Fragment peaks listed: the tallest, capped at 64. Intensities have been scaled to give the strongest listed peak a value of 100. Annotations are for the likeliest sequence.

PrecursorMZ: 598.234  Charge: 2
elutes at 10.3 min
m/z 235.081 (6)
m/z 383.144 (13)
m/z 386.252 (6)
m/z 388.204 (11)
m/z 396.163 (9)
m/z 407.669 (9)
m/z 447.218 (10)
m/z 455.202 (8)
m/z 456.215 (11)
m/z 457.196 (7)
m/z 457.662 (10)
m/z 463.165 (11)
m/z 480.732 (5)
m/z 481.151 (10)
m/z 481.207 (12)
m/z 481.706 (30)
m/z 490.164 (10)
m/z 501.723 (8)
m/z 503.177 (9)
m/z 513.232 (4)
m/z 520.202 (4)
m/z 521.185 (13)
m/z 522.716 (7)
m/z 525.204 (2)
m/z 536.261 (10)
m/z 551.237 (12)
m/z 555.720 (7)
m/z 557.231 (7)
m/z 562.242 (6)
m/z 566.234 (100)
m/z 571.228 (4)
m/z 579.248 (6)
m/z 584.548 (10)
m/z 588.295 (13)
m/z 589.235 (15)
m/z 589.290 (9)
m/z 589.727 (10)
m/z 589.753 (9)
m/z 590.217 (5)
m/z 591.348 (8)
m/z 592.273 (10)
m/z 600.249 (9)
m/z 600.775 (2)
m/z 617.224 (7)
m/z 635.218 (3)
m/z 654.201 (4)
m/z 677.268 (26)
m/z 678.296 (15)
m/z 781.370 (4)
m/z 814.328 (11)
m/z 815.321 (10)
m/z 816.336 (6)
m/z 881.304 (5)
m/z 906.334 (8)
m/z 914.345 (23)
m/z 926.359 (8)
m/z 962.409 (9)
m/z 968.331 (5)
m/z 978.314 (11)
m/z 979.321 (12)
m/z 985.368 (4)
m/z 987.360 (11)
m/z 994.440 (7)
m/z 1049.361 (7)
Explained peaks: y7^2 at 407.669, y4 at 447.218, b4-CH4SO at 455.202, b8-NH3^2 at 481.151, y8^2 at 481.207, y5 at 562.242, precursor-CH4SO^2 at 566.234, precursor-H2O^2 at 589.235, precursor-NH3^2 at 589.727, y6 at 677.268, y7 at 814.328, b8 at 978.314, b8 13C at 979.321, b9 at 1049.361
Proposed peptide: SM(+15.99)FHDDNDAK (prob. 0.99)
PTMs: oxidation on M2
Elemental formula: C48H70N14O20S
Observed mass: 1194.453 Da
Stretches of unproven order: S1-M2, N7-D8

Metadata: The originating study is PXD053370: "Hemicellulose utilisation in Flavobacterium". Source species: Flavobacterium sp. F52. The sample: material: whole cells; medium: minimal A medium with glucose. Digestion was done with trypsin. Data were collected on Orbitrap Fusion.